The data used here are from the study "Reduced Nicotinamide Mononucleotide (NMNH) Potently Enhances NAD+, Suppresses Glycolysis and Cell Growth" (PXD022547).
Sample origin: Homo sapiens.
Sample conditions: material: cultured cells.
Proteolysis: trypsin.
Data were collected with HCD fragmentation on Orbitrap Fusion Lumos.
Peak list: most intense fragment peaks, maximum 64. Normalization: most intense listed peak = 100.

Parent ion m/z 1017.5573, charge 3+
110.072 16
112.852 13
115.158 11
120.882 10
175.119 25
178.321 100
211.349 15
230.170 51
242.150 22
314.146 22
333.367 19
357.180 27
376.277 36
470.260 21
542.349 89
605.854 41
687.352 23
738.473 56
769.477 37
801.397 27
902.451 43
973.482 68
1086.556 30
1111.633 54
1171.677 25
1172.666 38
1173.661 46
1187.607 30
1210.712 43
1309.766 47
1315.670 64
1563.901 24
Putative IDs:
1. [TMT6plex]-LAQPVSGTQVVQGQIQTLATNAQQGQR, high
Mods: a TMT 6/10/11-plex tag on the N-terminus; Matched intensity: 59%; From protein: Nuclear transcription factor Y subunit gamma (NFYC, Q13952); Organism: Homo sapiens
What each peak is:
- b3, 542.349
- y9, 973.482
- y12, 1315.670
- b5, 738.473
- b9, 1111.633
- intact tag, 230.170
- b11, 1309.766
- b10, 1210.712
- y8, 902.451
- y11, 1187.607
- y10, 1086.556
- y7, 801.397
- y1, 175.119
- y6, 687.352
- int QI, 242.150
- int QGQ, 314.146